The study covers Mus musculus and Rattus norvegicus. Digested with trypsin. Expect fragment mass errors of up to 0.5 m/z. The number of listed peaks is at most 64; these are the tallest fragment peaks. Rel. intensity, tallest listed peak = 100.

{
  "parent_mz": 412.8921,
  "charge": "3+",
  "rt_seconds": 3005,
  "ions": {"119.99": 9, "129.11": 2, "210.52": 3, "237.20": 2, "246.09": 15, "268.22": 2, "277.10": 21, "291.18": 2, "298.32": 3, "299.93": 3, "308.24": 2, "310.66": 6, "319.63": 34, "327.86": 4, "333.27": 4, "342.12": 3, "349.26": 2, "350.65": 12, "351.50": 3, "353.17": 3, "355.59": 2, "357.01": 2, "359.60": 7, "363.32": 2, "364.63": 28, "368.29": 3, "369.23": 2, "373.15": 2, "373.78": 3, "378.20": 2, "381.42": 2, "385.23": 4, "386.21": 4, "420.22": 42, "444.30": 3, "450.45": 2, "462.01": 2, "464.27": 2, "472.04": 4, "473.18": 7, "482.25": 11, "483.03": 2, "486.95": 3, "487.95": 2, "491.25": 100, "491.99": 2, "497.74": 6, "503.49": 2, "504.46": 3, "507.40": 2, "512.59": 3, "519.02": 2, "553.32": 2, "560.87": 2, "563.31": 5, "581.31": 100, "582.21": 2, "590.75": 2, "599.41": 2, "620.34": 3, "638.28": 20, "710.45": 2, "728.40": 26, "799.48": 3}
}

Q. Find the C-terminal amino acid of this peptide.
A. Lysine, symbol K.

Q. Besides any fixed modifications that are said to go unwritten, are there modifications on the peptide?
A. No reportable modification.

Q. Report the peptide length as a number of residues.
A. 10 residues in total.

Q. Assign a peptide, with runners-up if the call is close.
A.
#1 ELKEVFASWK - very strong

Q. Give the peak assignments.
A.
- 491.25: y4+
- 581.31: b5-H2O+
- 420.22: y3+
- 319.63: y5++
- 728.40: b6-H2O+
- 638.28: y5+
- 246.09: y4++
- 482.25: b4-H2O+
- 119.99: F immonium
- 497.74: y8++
- 333.27: y2+
- 373.78: b6++
- 353.17: b3-H2O+
- 799.48: b7-H2O+
- 599.41: b5+
- 582.21: b5-H2O+ iso1

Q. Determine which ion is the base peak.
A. At m/z 491.25 the ion is y4+, which denotes the last 4 residues (ASWK), charge 1+.